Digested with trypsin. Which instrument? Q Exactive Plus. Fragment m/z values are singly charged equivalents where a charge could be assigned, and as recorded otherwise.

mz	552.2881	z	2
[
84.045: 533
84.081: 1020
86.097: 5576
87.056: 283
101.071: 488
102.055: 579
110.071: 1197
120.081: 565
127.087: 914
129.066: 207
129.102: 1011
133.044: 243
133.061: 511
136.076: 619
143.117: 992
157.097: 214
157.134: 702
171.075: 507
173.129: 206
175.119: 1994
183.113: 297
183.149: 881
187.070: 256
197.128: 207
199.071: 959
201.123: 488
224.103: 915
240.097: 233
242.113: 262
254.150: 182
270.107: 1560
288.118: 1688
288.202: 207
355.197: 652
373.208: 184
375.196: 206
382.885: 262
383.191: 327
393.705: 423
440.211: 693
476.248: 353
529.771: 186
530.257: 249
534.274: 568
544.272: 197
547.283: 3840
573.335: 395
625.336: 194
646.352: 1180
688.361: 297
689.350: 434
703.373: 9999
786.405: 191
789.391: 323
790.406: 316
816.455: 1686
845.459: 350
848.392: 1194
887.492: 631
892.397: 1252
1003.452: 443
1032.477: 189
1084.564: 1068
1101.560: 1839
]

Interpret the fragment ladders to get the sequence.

With m/z 552.2881 and charge 2+, the precursor has a neutral mass of 1102.562 Da.

From a start of water plus a proton (19.018), the y ions read from the C-terminal end:
y1 175.119: +156.101 = R
y3 375.196: +200.077 = a mass that would fit A + E
y4 476.248: +101.052 = T
y5 547.283: +71.035 = A
y6 646.352: +99.069 = V
y7 703.373: +57.021 = G
y8 816.455: +113.082 = L/I
y9 887.492: +71.037 = A
MH+ minus the last y ion: 216.08 = a mass that would fit D + T, or E + S

These steps get as far as [216.08]ALGVAT[200.077]R, leaving the gaps open. Mass does not tell L from I, so L stands for either.

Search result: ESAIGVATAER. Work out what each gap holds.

216.08 Da is ES, whose residues add up to 216.075.
200.077 Da is AE, whose residues add up to 200.080.
The peptide's calculated mass is 1102.562 Da.

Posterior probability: 99%
Labelled peaks: imm E-H2O at 84.05 | imm L/I at 86.10 | a1+ at 102.06 | int GV-CO at 129.10 | int GV at 157.10 | y1+ at 175.12 | b2-H2O+ at 199.07 | b3-H2O+ at 270.11 | b3+ at 288.12 | y3+ at 375.20 | b4-H2O+ at 383.19 | b5-H2O+ at 440.21 | y4+ at 476.25 | y5-NH3+ at 530.26 | y5+ at 547.28 | y6+ at 646.35 | y7+ at 703.37 | y8+ at 816.46 | y9+ at 887.49